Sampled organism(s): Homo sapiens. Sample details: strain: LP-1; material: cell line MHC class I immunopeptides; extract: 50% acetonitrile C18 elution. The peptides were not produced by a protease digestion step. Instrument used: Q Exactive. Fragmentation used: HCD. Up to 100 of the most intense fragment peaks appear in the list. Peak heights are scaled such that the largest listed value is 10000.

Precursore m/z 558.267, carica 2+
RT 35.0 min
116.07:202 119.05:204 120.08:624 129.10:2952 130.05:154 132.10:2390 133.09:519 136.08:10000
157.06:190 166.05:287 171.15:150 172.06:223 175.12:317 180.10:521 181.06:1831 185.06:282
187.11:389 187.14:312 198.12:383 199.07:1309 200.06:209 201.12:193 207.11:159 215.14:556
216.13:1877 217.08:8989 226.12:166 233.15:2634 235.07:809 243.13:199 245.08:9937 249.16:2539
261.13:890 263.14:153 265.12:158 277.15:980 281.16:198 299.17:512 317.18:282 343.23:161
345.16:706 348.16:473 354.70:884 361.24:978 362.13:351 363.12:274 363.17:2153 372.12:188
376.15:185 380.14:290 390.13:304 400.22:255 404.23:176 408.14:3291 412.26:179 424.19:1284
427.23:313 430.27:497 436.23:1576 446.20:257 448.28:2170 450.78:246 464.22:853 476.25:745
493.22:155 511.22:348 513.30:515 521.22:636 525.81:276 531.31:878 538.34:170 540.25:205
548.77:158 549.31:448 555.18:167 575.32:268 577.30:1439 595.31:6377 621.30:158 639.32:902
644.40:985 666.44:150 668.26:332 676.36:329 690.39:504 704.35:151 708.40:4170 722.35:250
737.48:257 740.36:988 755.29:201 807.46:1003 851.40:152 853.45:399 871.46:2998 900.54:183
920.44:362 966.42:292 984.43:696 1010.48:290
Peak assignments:
132.10: y1+
136.08: immonium Y
198.12: int(SK-H2O)
215.14: y2-H2O+
216.13: int(SK)
217.08: a2+
233.15: y2+
235.07: int(M(ox)S)
245.08: b2+
249.16: int(YI-CO)
261.13: int(IM(ox))
277.15: int(YI)
299.17: int(SKT-H2O)
317.18: int(SKT)
343.23: y3-H2O+
345.16: int(M(ox)SK-H2O)
348.16: int(IM(ox)S)
354.70: y6++
361.24: y3+
363.17: int(M(ox)SK)
380.14: a3+
390.13: b3-H2O+
404.23: y7-CH4SO++
408.14: b3+
424.19: int(YIM(ox))
427.23: y7-H2O++
430.27: y4-H2O+
436.23: y7++
448.28: y4+
464.22: int(M(ox)SKT)
476.25: int(IM(ox)SK)
511.22: int(YIM(ox)S)
521.22: b4+
531.31: y5-CH4SO+
577.30: y5-H2O+
595.31: y5+
644.40: y6-CH4SO+
668.26: b5+
690.39: y6-H2O+
708.40: y6+
755.29: b6+
807.46: y7-CH4SO+
853.45: y7-H2O+
871.46: y7+
920.44: b8-CH4SO+
966.42: b8-H2O+
984.43: b8+
Proposed sequence: DEYIM(ox)SKTL (firm)
PTMs: oxidation on M5
Chemical formula: C48H78N10O18S
Share of listed intensity explained: 80%
Taxon: Homo sapiens
Precursor neutral mass: 1114.519 Da
Order not fixed by the main ion series: D1-E2
Probably mixed in: DVYAKLLHR (2+, m/z 557.82): y1+ 175.12, y4+ 538.34, y5+ 666.44, y6+ 737.48, y7+ 900.54